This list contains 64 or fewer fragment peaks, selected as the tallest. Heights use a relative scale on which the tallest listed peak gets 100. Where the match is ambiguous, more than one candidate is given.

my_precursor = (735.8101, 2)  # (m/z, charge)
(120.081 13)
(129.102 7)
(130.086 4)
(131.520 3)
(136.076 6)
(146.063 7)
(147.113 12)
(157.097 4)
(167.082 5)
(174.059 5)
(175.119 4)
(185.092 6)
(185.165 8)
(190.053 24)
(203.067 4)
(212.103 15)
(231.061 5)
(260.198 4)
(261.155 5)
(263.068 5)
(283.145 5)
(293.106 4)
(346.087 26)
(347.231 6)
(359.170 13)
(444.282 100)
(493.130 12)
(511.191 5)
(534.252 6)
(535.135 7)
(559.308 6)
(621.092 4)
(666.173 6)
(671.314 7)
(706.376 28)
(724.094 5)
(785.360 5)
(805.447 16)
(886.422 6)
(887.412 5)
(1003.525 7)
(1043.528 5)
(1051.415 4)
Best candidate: [+42.0106]-M[+15.9949]DDDMVFDPSLK
Certainty: probable, 90%
Also possible: [+42.0106]-MDDDM[+15.9949]VFDPSLK, unlikely, 10%
Positional isomers that this scan does not fully resolve.
Modified residues: acetylation on the N-terminus and oxidation on M1; Chemical formula: C62H95N13O24S2; Explained intensity: 65%
Peak labels (best match): 120.081: immonium F, 129.102: y1-H2O, 130.086: y1-NH3, 147.113: y1, 157.097: internal PS-CO, 167.082: internal PS-H2O, 185.092: internal PS, 190.053: b1, 203.067: internal DD-CO, 231.061: internal DD, 260.198: y2, 346.087: internal DDD, 347.231: y3, 444.282: y4, 535.135: b4, 559.308: y5, 666.173: b5, 706.376: y6, 805.447: y7

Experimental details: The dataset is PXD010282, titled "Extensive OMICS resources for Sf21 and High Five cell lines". Species in the dataset: Spodoptera frugiperda and Trichoplusia ni. Sample conditions: strain: High Five; material: cells; extract: tryptic peptides, high pH reversed-phase prefractionated; method: MaxQuant Andromeda peak list, HCD FTMS. Digest: trypsin. Charge deconvolution was applied to those fragments whose charge was readable.